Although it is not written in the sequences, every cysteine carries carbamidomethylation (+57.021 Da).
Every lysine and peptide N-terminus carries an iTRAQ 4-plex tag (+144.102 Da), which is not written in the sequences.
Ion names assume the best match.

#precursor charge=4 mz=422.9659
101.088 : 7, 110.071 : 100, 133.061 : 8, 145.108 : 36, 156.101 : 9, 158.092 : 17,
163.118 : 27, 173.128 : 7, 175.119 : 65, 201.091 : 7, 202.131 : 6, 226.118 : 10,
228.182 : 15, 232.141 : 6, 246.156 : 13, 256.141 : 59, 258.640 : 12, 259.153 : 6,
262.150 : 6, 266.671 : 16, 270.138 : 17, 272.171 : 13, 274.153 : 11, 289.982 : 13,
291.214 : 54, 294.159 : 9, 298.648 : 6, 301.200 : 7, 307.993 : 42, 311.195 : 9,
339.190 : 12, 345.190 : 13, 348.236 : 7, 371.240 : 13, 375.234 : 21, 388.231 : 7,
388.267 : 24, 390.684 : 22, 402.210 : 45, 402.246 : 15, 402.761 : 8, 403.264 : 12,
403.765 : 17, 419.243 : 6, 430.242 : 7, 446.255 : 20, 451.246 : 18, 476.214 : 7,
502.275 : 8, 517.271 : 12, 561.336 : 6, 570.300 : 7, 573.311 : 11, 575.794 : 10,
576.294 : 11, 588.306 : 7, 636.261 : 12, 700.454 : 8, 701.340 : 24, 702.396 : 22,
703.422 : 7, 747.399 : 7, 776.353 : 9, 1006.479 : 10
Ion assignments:
110.07  imm(H)
145.11  intact tag
158.09  y1-17
175.12  y1
246.16  a1
262.15  y2
270.14  b4^2
274.15  b1
298.65  b5^2
345.19  b2
375.23  y3
402.21  b3
446.26  y6^2
517.27  internal DKE
575.79  y9^2
576.29  y9^2 isotope
Suggested sequence: EAGHGSDKEDISR
ID confidence: near certain, 99%
Other candidates: nothing close
Modified residues: only the fixed ones | Elemental formula: C63[13C]6H113N21[15N]2O26 | Calculated monoisotopic mass: 1687.8369 Da | Share of listed intensity explained: 38% | Bond coverage: 9 of 12 | Protein match: Plasma membrane calcium-transporting ATPase 4 (Atp2b4, Q6Q477) | Location: 1060-1072

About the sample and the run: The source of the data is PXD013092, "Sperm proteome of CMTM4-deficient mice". Biological source: Mus musculus. Experimental condition: material: sperm; itraq mix: Cmtm4 knockout and wild type. The sample was digested using trypsin. The experiment used Q Exactive as its mass spectrometer.